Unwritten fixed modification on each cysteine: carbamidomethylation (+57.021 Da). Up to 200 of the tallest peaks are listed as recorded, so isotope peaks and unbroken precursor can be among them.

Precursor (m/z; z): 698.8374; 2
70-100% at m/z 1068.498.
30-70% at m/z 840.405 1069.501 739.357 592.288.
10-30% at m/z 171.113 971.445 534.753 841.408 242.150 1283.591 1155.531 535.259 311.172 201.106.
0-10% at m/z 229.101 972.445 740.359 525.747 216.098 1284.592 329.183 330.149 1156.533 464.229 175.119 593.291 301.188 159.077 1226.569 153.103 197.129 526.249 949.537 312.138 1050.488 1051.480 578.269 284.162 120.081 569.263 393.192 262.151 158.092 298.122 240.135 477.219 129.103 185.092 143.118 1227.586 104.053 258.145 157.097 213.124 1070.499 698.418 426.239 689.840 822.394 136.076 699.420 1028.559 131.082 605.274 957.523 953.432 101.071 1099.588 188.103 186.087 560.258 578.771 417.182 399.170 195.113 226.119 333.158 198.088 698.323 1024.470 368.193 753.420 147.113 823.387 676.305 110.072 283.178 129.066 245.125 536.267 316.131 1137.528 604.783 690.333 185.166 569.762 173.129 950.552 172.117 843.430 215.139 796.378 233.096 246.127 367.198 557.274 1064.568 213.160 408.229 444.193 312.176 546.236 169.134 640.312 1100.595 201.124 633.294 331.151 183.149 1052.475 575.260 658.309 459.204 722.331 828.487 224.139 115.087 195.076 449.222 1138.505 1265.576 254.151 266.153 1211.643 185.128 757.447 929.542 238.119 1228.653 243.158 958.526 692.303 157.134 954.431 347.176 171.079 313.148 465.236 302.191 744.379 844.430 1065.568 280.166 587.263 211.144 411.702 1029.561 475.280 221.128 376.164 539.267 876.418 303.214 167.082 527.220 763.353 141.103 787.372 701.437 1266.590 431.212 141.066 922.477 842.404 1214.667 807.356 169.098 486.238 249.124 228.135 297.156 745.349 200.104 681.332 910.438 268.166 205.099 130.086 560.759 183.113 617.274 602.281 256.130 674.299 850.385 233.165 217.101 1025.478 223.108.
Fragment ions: 175.119 y1 +R, 262.151 y2 +S, 393.192 y3 +M, 464.229 y4 +A, 592.288 y6 +GA, 739.357 y7 +F, 840.405 y8 +T, 971.445 y9 +M, 1068.498 y10 +P, 534.753 y10(2+), 1155.531 y11 +S, 578.269 y11(2+), 1226.569 y12 +A, 1283.591 y13 +G, 171.113 b2 +IG, 242.150 b3 +A, 329.183 b4 +S, 426.239 b5 +P, 557.274 b6 +M, 158.092 y1-NH3, 245.125 y2-NH3, 376.164 y3-NH3, 575.260 y6-NH3, 722.331 y7-NH3, 822.394 y8-H2O, 411.702 y8-H2O(2+), 953.432 y9-H2O, 477.219 y9-H2O(2+), 1050.488 y10-H2O, 525.747 y10-H2O(2+), 1137.528 y11-H2O, 1138.505 y11-NH3, 569.263 y11-H2O(2+), 604.783 y12-H2O(2+), 605.274 y12-NH3(2+), 1265.576 y13-H2O, 633.294 y13-H2O(2+), 153.103 b2-H2O, 224.139 b3-H2O, 311.172 b4-H2O, 408.229 b5-H2O, 539.267 b6-H2O, 640.312 b7-H2O, 143.118 a2, 301.188 a4, 689.840 p-H2O(2+), 101.071 int. GA-CO, 129.066 int. GA, 131.082 int. AS-CO, 141.066 int. AS-H2O, 157.097 int. SP-CO, 159.077 int. AS, 167.082 int. SP-H2O, 185.092 int. SP, 198.088 int. GAS-H2O, 200.104 int. GAA, 201.106 int. PM-CO, 205.099 int. FG, 216.098 int. GAS, 221.128 int. TF-CO, 229.101 int. PM, 233.096 int. MT, 238.119 int. ASP-H2O, 249.124 int. TF, 256.130 int. ASP, 298.122 int. SPM-H2O, 312.138 int. PMT-H2O, 316.131 int. SPM, 330.149 int. PMT, 417.182 int. SPMT, 104.053 Imm-M, 120.081 Imm-F, 172.117 b2+i, 217.101 int. GAS+i, 302.191 a4+i, 312.176 b4-H2O+i, 331.151 int. PMT+i, 465.236 y4+i, 526.249 y10-H2O(2+)+i, 535.259 y10(2+)+i, 569.762 y11-H2O(2+)+i, 578.771 y11(2+)+i, 593.291 y6+i, 740.359 y7+i, 841.408 y8+i, 842.404 y8+2i, 954.431 y9-H2O+i, 972.445 y9+i, 1069.501 y10+i, 1070.499 y10+2i, 1156.533 y11+i, 1266.590 y13-H2O+i, 1284.592 y13+i
Top hit: IGASPMTFGAAMSR
Certainty: 99%
Precursor error: -2.6 ppm
Bond coverage: 12 of 13
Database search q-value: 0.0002
Residues whose order the peaks leave open: G9-A10

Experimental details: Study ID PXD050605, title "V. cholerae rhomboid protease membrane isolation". Organism of origin: Vibrio cholerae O1 biovar El Tor str. N16961. Recorded for this sample: strain: N16961; material: membrane fraction; fraction: gel band 10. Enzyme used for proteolysis: trypsin. What were the spectra measured on? Orbitrap Fusion Lumos.